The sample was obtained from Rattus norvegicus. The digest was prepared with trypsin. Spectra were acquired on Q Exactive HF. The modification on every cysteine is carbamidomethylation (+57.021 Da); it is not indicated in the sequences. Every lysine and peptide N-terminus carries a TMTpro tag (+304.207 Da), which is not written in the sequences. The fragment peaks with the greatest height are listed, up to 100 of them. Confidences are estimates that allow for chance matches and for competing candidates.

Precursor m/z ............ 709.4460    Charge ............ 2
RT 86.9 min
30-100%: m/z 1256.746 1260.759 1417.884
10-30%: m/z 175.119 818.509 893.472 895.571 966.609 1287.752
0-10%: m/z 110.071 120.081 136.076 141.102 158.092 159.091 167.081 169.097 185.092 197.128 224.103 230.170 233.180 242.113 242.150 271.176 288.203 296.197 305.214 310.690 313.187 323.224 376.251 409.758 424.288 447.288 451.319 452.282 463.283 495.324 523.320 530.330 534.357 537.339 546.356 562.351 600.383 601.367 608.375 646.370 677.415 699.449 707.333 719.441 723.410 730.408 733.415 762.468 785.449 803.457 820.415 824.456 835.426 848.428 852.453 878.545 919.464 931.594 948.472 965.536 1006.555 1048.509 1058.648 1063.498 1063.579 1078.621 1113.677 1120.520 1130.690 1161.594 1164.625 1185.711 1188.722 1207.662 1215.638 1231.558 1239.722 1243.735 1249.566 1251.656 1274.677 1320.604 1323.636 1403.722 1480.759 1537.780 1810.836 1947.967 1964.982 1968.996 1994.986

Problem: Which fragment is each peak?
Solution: 120.08 (imm(F)) | 158.09 (y1-NH3) | 175.12 (y1) | 271.18 (y2-NH3) | 288.20 (y2) | 305.21 (cleaved tag) | 424.29 (a1) | 452.28 (b1) | 495.32 (a2) | 523.32 (b2) | 600.38 (y5) | 699.45 (y6) | 719.44 (b4) | 818.51 (b5) | 878.55 (y8-NH3) | 895.57 (y8) | 931.59 (b6) | 966.61 (y9) | 1130.69 (b8) | 1417.88 (precursor)

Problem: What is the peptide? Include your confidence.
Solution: FAPVVLQALR
How sure: secure
Probable co-eluting peptide: RFDEILEASDGIMVAR, charge 3, m/z 709.38; its peaks: 646.37 (y6) | 723.41 (b3) | 848.43 (y8) | 852.45 (b4) | 919.46 (y9) | 965.54 (b5) | 1048.51 (y10) | 1078.62 (b6) | 1161.59 (y11) | 1207.66 (b7) | 1274.68 (y12) | 1403.72 (y13) | 1480.76 (b10) | 1537.78 (b11)